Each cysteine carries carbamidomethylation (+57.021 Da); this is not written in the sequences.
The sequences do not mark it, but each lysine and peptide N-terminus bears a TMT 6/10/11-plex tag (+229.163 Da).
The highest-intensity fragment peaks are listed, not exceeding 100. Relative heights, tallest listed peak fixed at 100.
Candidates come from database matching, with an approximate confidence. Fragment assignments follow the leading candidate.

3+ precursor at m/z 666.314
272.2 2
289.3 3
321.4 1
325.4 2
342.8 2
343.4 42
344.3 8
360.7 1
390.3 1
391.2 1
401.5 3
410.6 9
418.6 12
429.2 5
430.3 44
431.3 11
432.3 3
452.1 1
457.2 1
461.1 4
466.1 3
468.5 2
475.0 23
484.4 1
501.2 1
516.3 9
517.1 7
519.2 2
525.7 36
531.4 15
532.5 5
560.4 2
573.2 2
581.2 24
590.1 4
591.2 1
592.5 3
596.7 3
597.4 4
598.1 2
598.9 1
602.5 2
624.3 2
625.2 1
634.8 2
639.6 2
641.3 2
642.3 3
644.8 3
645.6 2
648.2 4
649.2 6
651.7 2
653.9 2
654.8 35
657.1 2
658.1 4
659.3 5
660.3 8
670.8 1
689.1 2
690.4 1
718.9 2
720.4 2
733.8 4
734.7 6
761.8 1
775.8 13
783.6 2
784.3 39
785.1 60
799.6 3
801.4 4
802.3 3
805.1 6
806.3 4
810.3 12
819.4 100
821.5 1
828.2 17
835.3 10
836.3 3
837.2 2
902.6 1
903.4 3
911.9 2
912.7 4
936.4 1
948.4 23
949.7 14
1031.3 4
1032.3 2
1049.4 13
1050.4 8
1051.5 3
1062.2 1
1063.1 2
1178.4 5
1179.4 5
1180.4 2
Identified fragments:
343.4: y3
410.6: y7++
430.3: y4
431.3: y4 iso1
475.0: y8++
516.3: b7-H2O++ or y9-H2O++
525.7: y9++ or b7++
531.4: y5
532.5: y5 iso1
592.5: b3
642.3: y6-NH3
659.3: y6
720.4: b4
733.8: b10++
775.8: b11-H2O++ or b11-NH3++
784.3: b11++
819.4: y7
828.2: b12++
835.3: b5
836.3: b5 iso1
911.9: b14++
948.4: y8 or b6
1049.4: y9 or b7
1178.4: b8
Best hit: TTCQDITECQTSPAR (high)
Modifications: only the fixed ones
Share of listed intensity explained: 56%
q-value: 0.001
From protein: Fibulin-2 (Fbln2, P37889)
Protein positions: 1108-1122
Protein's organism: Mus musculus

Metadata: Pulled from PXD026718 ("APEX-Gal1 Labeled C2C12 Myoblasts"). In terms of species, the sample is from Mus musculus. The digesting enzyme was trypsin. Data were collected with CID fragmentation on Orbitrap Fusion. Fragment masses are of low resolution, good to about 0.5 m/z.